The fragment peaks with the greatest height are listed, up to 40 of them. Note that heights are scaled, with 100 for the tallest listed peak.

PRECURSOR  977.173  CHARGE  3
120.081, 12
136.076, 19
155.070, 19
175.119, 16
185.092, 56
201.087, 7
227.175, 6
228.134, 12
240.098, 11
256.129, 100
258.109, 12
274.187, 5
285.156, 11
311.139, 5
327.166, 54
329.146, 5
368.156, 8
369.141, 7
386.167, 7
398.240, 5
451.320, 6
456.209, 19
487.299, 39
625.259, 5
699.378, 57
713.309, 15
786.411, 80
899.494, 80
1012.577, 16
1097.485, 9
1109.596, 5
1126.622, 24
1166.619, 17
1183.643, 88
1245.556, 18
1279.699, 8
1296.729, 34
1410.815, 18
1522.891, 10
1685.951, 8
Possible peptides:
1) (+42.01)-AAAAEQEQQQFYLLLGNLLSPDNVVR, probability 99%
Modified residues: acetylation on the N-terminus; Molecular formula: C130H205N35O42; Theoretical neutral mass: 2928.4981 Da; From protein: Importin-5 (IPO5, A0A9F2QA88); Protein positions: 2-27; Residues the ladder does not order: A1-A2, Q6-E7, P21-D22, N23-V24
Explained peaks: 175.12 (y1), 274.19 (y2), 487.30 (y4), 699.38 (y6), 786.41 (y7), 899.49 (y8), 1012.58 (y9), 1126.62 (y10), 1183.64 (y11), 1296.73 (y12), 1522.89 (y14), 1685.95 (y15), 185.09 (b2), 256.13 (b3), 327.17 (b4), 456.21 (b5), 713.31 (b7), 1097.49 (b10), 1109.60 (y10-NH3), 1166.62 (y11-NH3), 1279.70 (y12-NH3), 228.13 (a3), 201.09 (int AE), 227.18 (int LL), 240.10 (int EQ-H2O), 258.11 (int EQ), 285.16 (int LGN), 311.14 (int FY), 329.15 (int AEQ), 368.16 (int QEQ-H2O), 386.17 (int QEQ), 398.24 (int LLGN), 120.08 (imm. F), 136.08 (imm. Y)

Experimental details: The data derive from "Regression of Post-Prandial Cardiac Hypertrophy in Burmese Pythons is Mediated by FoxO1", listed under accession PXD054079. The sample is from Python bivittatus. Sample conditions: material: heart ventricle tissue; mixed: pooled feeding timepoints (TMT multiplex). enzyme=trypsin. Spectra from Q Exactive HF-X. Fragments with a clear isotope pattern were recalculated as singly charged ions.